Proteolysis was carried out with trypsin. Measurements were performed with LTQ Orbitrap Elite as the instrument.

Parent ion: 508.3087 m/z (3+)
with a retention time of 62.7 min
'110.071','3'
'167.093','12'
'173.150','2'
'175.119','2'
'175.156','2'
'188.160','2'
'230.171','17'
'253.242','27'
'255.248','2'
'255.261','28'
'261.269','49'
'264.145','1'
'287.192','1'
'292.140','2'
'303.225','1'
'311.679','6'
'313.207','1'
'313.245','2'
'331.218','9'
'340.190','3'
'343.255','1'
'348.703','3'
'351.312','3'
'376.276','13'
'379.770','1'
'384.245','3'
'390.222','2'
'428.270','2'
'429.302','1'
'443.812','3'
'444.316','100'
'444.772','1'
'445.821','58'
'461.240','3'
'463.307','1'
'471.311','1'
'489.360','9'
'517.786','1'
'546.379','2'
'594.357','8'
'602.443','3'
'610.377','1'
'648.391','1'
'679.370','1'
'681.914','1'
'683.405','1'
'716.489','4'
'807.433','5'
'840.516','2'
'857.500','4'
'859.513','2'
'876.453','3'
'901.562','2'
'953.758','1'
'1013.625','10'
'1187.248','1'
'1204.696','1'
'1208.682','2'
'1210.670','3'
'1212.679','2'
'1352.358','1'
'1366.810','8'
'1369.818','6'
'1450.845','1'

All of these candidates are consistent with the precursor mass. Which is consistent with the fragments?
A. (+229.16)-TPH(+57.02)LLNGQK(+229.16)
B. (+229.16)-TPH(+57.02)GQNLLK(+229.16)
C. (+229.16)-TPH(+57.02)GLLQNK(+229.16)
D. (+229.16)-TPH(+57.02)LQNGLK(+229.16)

Candidate B, (+229.16)-TPH(+57.02)GQNLLK(+229.16). A count of matched b and y ions gives 5 for A, 13 for B, 7 for C and 8 for D.

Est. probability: 90%
Peak annotations: [(230.171, "cleaved tag"), (376.276, "y1"), (489.360, "y2"), (331.218, "b1"), (594.357, "a3"), (311.679, "b3(2+)"), (807.433, "b5"), (716.489, "y4"), (340.190, "b4(2+)"), (110.071, "immonium H"), (602.443, "y3"), (461.240, "b6(2+)"), (901.562, "y6"), (428.270, "b2"), (679.370, "b4"), (303.225, "a1"), (517.786, "b7(2+)")]